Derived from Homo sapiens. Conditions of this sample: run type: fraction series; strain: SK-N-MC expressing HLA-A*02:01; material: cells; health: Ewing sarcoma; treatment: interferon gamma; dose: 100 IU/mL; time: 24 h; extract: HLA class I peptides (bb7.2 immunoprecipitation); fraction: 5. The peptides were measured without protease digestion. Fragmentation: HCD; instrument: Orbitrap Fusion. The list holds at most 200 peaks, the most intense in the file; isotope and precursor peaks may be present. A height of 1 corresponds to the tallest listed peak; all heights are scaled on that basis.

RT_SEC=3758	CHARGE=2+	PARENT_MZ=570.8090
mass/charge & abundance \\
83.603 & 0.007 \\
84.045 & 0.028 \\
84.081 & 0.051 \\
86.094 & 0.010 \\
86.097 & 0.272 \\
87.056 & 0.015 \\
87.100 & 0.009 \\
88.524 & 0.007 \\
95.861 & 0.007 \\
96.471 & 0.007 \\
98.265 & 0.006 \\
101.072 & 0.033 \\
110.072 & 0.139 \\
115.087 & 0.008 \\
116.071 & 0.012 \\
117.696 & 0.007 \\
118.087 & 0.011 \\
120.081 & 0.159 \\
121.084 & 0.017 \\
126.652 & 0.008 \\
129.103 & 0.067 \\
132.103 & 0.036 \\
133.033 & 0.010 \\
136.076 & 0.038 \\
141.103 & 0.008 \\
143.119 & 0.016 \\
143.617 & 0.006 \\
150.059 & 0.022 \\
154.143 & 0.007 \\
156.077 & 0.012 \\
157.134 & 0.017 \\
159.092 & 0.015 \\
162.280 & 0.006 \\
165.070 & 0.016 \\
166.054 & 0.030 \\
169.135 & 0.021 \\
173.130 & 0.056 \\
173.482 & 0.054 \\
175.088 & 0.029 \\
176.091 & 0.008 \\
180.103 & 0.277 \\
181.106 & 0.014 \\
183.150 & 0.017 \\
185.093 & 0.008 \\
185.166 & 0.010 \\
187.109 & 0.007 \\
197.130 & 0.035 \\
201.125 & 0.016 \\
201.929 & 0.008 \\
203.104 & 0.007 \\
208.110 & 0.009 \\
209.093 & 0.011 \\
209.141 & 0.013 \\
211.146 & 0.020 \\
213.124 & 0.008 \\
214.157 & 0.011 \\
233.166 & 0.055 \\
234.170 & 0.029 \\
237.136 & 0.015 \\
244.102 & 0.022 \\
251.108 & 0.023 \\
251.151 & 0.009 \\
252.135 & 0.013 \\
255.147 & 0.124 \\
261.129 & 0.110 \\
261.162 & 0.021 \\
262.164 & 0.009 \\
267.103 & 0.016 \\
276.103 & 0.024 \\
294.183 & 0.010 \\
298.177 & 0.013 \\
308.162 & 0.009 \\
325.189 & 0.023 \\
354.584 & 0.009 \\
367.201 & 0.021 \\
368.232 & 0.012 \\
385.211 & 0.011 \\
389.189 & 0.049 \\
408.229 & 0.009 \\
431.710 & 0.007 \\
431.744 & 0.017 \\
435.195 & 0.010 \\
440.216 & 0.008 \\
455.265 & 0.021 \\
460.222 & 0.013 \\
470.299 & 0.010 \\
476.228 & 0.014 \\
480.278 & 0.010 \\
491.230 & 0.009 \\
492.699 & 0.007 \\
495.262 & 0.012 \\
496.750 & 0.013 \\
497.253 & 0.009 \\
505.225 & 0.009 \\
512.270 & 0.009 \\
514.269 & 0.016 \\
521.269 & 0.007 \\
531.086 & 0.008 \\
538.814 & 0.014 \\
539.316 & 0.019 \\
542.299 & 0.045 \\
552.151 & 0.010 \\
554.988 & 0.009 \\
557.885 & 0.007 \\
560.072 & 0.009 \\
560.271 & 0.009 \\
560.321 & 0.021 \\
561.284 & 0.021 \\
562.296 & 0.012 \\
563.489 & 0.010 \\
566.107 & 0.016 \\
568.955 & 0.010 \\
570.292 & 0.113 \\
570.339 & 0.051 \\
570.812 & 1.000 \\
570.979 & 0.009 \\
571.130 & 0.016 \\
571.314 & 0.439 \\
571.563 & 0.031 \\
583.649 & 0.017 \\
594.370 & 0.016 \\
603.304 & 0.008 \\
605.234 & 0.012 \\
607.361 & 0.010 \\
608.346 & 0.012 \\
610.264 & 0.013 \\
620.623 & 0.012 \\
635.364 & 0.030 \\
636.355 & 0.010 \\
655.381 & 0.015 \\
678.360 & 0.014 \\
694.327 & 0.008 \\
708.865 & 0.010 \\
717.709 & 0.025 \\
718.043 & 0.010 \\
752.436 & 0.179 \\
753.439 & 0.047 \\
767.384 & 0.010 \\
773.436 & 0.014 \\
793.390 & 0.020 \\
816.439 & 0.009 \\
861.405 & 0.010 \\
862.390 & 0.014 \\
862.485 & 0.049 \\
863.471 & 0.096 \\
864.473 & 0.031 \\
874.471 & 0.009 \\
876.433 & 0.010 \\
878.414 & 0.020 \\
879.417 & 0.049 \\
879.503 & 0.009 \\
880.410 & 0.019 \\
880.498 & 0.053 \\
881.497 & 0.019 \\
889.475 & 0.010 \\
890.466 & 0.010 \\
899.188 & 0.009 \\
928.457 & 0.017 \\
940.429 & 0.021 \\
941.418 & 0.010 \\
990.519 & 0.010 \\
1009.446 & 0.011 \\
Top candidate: LM[Oxidation]QPLSSIHV (high)
Modified residues: oxidation on M2
Elemental formula: C50H85N13O15S
Calculated mass: 1139.6009 Da
Error: +2.2 ppm
Share of listed intensity explained: 54%
Bond coverage: 9 of 9
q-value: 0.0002
Protein: Telomere-associated protein RIF1 (RIF1, Q5UIP0)
Species: Homo sapiens
Measured neutral mass: 1139.603 Da
Residues the ladder does not order: none
Interpreted peaks: 84.045 is Q-NH3 immonium, 86.097 is L/I immonium, 87.100 is L/I immonium isotope, 101.072 is Q immonium, 110.072 is H immonium, 118.087 is y1, 197.130 is b2-CH4SO, 237.136 is y2-H2O, 255.147 is y2, 261.129 is b2, 298.177 is internal PLS, 325.189 is b3-CH4SO, 368.232 is y3, 385.211 is internal PLSS, 389.189 is b3, 431.744 is y8-H2O 2+, 455.265 is y4, 512.270 is b9 2+, 514.269 is y9 2+, 538.814 is prec-CH4SO 2+, 539.316 is prec-CH4SO 2+ isotope, 542.299 is y5, 562.296 is prec-NH3 2+, 570.812 is prec 2+, 571.314 is prec 2+ isotope, 655.381 is y6, 752.436 is y7, 753.439 is y7 isotope, 862.485 is y8-H2O, 863.471 is y8-NH3, 864.473 is y8-NH3 isotope, 880.498 is y8, 881.497 is y8 isotope